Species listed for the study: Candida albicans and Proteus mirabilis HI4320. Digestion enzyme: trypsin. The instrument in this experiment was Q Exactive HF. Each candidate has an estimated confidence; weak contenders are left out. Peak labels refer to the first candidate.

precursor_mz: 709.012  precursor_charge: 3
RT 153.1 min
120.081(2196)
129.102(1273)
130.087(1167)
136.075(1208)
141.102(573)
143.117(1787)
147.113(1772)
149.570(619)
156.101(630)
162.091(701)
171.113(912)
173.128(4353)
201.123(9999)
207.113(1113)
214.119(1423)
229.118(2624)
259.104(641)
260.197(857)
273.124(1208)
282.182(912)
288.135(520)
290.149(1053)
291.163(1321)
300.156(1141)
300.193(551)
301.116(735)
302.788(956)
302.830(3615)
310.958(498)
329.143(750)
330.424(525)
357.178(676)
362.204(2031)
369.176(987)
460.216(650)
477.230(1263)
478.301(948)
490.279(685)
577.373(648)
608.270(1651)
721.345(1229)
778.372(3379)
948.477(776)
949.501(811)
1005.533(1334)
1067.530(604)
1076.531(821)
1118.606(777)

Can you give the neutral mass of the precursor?
2124.014 Da, the result of (m/z minus 1.00728) times 3.

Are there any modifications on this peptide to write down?
No, none to report.

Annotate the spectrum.
201.123: a2+
778.372: y8+
229.118: b2+
120.081: imm(F)
362.204: y4+
143.117: internal GI-CO
147.113: y1+
608.270: y6+
291.163: y3+
129.102: y1-H2O+
477.230: y5+
721.345: y7+
130.087: y1-NH3+
300.156: b3+
369.176: b4-H2O+
171.113: internal GI
1076.531: y12+
948.477: y10+
259.104: internal SGN

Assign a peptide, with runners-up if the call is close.
DLASFVSGNASGAGIGLMDAGSK
Confidence: 99%
Could also be: -

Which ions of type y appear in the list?
y1, y3, y4, y5, y6, y7, y8, y10 and y12.